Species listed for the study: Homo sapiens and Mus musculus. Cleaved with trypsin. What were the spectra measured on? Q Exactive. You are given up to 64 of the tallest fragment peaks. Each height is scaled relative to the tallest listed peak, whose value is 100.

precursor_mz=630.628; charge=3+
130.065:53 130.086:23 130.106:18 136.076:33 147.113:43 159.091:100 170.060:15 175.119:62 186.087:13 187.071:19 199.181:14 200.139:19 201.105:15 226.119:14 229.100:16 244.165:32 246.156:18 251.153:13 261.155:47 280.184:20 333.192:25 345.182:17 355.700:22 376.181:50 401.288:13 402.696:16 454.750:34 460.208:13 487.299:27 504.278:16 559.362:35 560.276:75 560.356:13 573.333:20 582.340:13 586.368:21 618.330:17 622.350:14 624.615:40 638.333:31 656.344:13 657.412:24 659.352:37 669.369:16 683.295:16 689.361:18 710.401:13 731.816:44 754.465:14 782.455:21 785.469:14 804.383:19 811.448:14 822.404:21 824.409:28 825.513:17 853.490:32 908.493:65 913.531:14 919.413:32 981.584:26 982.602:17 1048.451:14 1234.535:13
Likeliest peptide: EGIKPMWEDDANKN[+0.9840]GGK, probability 0.99
Explained intensity: 37%; Neutral mass: 1888.862 Da
Annotation: immonium W at 159.091, y4 at 376.181, y3 at 261.155, y13^2 at 731.816, y1 at 147.113, prec-H2O^3 at 624.615, y9 at 919.413, b6-H2O at 638.333, b7-H2O at 824.409, y1-NH3 at 130.086, b2 at 187.071, y8 at 804.383, y7 at 689.361, y7^2 at 345.182, y5 at 504.278, y8^2 at 402.696, y12^2 at 683.295, y10 at 1048.451, y9^2 at 460.208, b6 at 656.344, y11 at 1234.535